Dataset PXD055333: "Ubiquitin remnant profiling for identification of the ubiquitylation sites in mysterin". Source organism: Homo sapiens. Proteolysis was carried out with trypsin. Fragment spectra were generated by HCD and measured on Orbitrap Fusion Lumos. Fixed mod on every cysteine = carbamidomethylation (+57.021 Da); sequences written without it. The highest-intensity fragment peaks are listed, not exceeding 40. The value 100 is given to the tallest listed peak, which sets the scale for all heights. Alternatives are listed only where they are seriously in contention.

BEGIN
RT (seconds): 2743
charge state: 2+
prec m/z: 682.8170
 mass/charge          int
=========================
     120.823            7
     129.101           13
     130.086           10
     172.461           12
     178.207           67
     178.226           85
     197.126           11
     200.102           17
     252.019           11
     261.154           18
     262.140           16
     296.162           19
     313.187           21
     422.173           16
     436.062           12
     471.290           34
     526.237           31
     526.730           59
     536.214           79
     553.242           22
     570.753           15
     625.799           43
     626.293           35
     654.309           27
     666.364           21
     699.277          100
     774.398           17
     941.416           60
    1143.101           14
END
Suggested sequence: [-17.0265]-QLAQK[+114.0429]YNCDK
Confidence in the match: 99%
Molecular formula: C57H89N17O20S
Theoretical neutral mass: 1363.6190 Da
Backbone bonds with an ion: 7 of 9
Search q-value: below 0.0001
Protein: Ubiquitin-ribosomal protein eL40 fusion protein (UBA52, P62987)
Residues: 84-93
Protein's organism: Homo sapiens
Peak identities: y5 = 699.277, y4 = 536.214, y6 = 941.416, y7-NH3^2 = 526.730, y7-H2O^2 = 526.237, internal LAQ = 313.187, b5 = 666.364, b3 = 296.162, internal AQ = 200.102, y2 = 262.140, y3 = 422.173, y8^2 = 570.753, y1-H2O = 129.101, a2 = 197.126, y1-NH3 = 130.086